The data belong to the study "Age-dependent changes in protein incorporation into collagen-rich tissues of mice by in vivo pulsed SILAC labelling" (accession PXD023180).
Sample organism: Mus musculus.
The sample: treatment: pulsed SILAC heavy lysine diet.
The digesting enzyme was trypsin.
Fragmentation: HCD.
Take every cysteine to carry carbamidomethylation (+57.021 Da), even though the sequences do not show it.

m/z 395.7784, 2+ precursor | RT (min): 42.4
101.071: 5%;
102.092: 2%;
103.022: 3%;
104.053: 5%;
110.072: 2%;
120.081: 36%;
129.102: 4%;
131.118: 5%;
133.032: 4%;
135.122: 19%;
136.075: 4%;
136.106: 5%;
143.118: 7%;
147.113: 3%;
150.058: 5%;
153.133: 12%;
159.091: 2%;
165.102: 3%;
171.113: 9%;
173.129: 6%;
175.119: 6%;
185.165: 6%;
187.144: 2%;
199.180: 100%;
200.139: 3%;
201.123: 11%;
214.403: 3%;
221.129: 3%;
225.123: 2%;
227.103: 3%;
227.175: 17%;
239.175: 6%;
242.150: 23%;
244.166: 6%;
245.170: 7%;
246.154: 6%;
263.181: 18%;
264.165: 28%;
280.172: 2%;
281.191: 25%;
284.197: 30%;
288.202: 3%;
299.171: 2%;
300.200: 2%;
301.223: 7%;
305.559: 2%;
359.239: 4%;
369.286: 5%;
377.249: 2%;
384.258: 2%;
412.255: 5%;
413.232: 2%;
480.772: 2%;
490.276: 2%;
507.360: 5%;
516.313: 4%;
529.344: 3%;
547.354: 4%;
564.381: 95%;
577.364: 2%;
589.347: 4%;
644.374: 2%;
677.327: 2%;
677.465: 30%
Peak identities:
- a2+, 199.180
- y5+, 564.381
- y6+, 677.465
- b3+, 284.197
- y2-NH3+, 264.165
- y2+, 281.191
- internal LQ, 242.150
- y1-H2O+, 135.122
- y2-H2O+, 263.181
- b2+, 227.175
- y1+, 153.133
- internal LG, 171.113
- internal LG-CO, 143.118
- internal GLLQ, 412.255
- y4+, 507.360
- y1-NH3+, 136.106
- Imm-Q, 101.071
- y5-NH3+, 547.354
- y3-NH3+, 377.249
Suggested sequence: LLGLLQK[+6.0201]
Estimated confidence: 0.50
Not ruled out: LLGILQK[+6.0201] (prob. 0.50)
Neutral mass: 789.542 Da